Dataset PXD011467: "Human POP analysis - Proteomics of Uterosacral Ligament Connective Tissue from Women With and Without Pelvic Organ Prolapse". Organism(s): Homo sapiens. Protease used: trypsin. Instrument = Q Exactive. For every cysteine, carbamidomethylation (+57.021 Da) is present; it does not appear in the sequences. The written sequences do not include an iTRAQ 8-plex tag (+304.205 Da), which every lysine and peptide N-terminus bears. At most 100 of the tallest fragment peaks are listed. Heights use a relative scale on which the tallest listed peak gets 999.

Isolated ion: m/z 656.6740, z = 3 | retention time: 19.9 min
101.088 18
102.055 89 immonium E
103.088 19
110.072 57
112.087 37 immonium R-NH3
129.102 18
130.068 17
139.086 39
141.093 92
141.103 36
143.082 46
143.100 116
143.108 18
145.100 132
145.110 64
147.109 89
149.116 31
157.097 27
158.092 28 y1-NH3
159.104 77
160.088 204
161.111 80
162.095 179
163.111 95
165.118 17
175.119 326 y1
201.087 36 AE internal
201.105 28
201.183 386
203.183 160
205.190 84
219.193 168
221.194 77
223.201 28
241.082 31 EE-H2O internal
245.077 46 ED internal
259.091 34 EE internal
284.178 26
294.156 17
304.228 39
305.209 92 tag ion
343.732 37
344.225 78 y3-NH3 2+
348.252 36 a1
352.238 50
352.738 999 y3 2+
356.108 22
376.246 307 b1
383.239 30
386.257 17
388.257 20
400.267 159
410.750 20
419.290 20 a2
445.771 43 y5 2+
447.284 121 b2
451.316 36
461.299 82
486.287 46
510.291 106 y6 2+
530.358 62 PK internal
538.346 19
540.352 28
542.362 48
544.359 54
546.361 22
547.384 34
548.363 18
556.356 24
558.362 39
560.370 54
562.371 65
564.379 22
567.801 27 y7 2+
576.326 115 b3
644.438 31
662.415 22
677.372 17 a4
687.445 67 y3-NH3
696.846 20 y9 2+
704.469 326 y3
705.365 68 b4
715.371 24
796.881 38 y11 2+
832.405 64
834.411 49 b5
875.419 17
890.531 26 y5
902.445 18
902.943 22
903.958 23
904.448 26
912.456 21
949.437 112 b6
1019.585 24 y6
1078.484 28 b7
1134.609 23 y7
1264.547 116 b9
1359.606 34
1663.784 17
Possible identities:
#1 AAEEEDEADPKR	99%
Chemical formula: C68[13C]14H134N22[15N]2O31; Theoretical neutral mass: 1967.0057 Da; Explained intensity: 49%; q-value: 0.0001; Protein's organism: Homo sapiens